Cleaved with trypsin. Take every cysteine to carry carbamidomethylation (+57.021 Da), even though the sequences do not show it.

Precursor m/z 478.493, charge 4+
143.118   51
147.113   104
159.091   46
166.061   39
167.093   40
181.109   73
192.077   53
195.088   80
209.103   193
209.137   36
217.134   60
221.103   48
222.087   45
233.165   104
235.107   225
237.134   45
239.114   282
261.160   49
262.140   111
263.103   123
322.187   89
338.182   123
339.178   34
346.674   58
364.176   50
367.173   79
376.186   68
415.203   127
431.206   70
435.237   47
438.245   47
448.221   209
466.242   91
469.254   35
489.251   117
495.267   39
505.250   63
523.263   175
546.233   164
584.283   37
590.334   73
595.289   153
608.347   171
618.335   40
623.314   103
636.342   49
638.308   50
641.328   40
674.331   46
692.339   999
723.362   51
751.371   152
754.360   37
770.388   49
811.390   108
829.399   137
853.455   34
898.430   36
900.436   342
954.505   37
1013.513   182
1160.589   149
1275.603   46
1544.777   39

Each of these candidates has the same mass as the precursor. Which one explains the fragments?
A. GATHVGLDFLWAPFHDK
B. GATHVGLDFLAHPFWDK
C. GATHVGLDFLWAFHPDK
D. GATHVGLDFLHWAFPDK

B, which is GATHVGLDFLAHPFWDK. Matched b and y fragment ions: 16 for A, 22 for B, 16 for C and 16 for D.

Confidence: 99%
Peak identities:
  147.113 y1
  159.091 immonium W
  181.109 int. AH-CO
  209.103 int. AH
  209.137 int. HV-CO
  221.103 int. TH-H2O
  233.165 int. FL-CO
  235.107 int. DF-CO
  237.134 int. HV
  239.114 int. TH
  261.160 int. FL
  262.140 y2
  263.103 int. DF
  322.187 int. LAH
  338.182 int. THV
  339.178 a4
  346.674 y5++
  367.173 b4
  376.186 b8++
  415.203 y6++
  431.206 int. PFW
  438.245 a5
  448.221 y3
  466.242 b5
  469.254 int. FLAH
  495.267 a6
  505.250 b6-H2O
  523.263 b6
  546.233 int. PFWD
  595.289 y4
  608.347 a7
  618.335 b7-H2O
  636.342 b7
  638.308 y10++
  674.331 y5-H2O
  692.339 y5
  723.362 y12++
  751.371 b8
  811.390 y6-H2O
  829.399 y6
  898.430 b9
  900.436 y7
  1013.513 y8
  1160.589 y9
  1275.603 y10
  1544.777 y13